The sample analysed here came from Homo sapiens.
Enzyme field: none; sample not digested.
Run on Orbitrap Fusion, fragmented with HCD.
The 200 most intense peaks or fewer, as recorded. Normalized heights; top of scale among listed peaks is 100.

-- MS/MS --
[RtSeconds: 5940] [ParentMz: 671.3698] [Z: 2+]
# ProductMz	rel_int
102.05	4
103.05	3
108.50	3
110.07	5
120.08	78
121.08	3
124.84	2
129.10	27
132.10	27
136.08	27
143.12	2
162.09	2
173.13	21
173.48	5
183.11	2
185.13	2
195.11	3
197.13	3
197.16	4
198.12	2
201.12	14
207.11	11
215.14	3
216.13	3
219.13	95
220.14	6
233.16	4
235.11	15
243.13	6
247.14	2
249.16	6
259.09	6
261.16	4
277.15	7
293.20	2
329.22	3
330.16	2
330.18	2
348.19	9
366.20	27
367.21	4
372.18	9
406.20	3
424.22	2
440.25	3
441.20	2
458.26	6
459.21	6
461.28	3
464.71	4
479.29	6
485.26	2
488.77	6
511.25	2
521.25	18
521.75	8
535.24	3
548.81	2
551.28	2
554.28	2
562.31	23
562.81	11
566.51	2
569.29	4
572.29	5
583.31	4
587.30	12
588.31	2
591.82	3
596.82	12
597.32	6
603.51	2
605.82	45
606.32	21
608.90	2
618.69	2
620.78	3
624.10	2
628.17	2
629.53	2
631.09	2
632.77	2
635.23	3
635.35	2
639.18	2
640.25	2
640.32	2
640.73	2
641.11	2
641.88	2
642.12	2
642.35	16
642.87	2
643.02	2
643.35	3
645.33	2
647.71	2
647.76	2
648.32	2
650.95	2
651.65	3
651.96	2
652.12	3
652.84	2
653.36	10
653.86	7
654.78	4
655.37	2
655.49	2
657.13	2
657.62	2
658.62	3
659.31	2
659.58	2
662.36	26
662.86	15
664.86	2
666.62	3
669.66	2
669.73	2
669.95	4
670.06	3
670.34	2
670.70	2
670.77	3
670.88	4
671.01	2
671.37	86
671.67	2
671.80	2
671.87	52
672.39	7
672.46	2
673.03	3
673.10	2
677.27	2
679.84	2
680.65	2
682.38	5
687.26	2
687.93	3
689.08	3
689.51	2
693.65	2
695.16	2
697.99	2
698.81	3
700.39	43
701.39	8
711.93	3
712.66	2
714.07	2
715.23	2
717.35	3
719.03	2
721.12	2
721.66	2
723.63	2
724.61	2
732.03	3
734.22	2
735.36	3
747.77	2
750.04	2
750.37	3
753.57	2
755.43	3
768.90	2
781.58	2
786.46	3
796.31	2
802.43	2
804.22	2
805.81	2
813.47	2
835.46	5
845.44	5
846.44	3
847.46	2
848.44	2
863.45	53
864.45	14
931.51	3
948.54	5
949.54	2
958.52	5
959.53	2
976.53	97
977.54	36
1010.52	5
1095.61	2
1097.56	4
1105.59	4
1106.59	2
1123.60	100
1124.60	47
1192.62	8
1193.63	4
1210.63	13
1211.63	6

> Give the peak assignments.
1123.60  b9
976.53  b8
219.13  y2
671.37  precursor++
120.08  immonium F
863.45  b7
671.87  precursor++ isotope
1124.60  b9 isotope
605.82  b10++
700.39  b6
977.54  b8 isotope
132.10  y1
136.08  immonium Y
366.20  y3
662.36  precursor-H2O++
562.31  b9++
606.32  b10++ isotope
642.35  y5
662.86  precursor-H2O++ isotope
235.11  internal-FS
864.45  b7 isotope
201.12  y2-H2O
1210.63  b10
587.30  b5
596.82  b10-H2O++
207.11  internal-FS-CO
562.81  b9++ isotope
348.19  y3-H2O
372.18  internal-LEE
1192.62  b10-H2O
701.39  b6 isotope
672.39  a6
277.15  internal-IY
1211.63  b10 isotope
243.13  internal-LE
488.77  b8++
479.29  y4
220.14  y2 isotope
249.16  internal-IY-CO
458.26  b4
259.09  internal-EE
597.32  b10-H2O++ isotope
459.21  internal-SLEE
948.54  a8
835.46  a7
845.44  b7-H2O
682.38  b6-H2O
958.52  b8-H2O
233.16  internal-LF-CO
569.29  b5-H2O
1193.63  b10-H2O isotope
261.16  internal-LF
367.21  y3 isotope
102.05  immonium E
1105.59  b9-H2O
535.24  internal-EEIY
121.08  immonium F isotope
755.43  y6
643.35  y5 isotope
216.13  b2
215.14  internal-LE-CO
461.28  y4-H2O
846.44  b7-H2O isotope
440.25  b4-H2O
406.20  internal-EIY
329.22  b3
424.22  internal-YLF
511.25  internal-YLFS
198.12  b2-H2O
1106.59  b9-H2O isotope
959.53  b8-H2O isotope
485.26  internal-LEEI
588.31  b5 isotope
949.54  a8 isotope
1095.61  a9
330.16  internal-SLE

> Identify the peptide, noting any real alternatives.
KSLEEIYLFSL
Reliability: 0.99